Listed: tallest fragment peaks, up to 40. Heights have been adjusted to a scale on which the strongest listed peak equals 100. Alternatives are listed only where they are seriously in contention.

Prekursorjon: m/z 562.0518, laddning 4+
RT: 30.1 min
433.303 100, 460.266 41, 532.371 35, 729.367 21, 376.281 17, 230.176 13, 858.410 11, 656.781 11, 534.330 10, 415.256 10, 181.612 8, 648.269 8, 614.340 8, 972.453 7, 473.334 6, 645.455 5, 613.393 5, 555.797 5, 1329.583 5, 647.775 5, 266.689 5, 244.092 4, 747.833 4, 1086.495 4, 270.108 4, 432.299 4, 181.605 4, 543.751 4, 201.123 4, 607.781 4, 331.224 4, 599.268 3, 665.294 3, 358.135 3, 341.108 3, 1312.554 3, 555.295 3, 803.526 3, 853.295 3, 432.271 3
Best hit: (tmt)-TEPGDENNQDISALVGK(tmt) [secure, 99%]
Modifications: a TMT 6/10/11-plex tag on the N-terminus and a TMT 6/10/11-plex tag on K17 | Calculated monoisotopic mass: 2244.1640 Da | Error: +6.3 ppm | Intensity explained: 67% | Backbone bonds with an ion: 13 of 16 | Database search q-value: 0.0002 | Protein: Serine/threonine kinase YeaG (yeaG, P0ACY5) | Organism: Escherichia coli
Fragment matches: y1 = 376.281, y2 = 433.303, y3 = 532.371, y3++ = 266.689, y4 = 645.455, y6 = 803.526, b1 = 331.224, b2 = 460.266, b4 = 614.340, b5 = 729.367, b6 = 858.410, b7 = 972.453, b8 = 1086.495, b10 = 1329.583, b10-NH3 = 1312.554, a2 = 432.271

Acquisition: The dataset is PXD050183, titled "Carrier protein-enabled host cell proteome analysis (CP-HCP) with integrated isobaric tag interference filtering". The sample analysed here came from Escherichia coli. DH5-alpha E. coli grown in LB, lysed, trypsin-digested, TMT-labelled and multiplexed with varying carrier proteome and BSA; analysed on Orbitrap Fusion by data-dependent MS2 or SPS-MS3 with real-time search. Experimental condition: strain: DH5-alpha; material: cell lysate digest; medium: LB broth. Enzymatic digestion was performed using trypsin. Spectra from Orbitrap Fusion, fragmentation method HCD.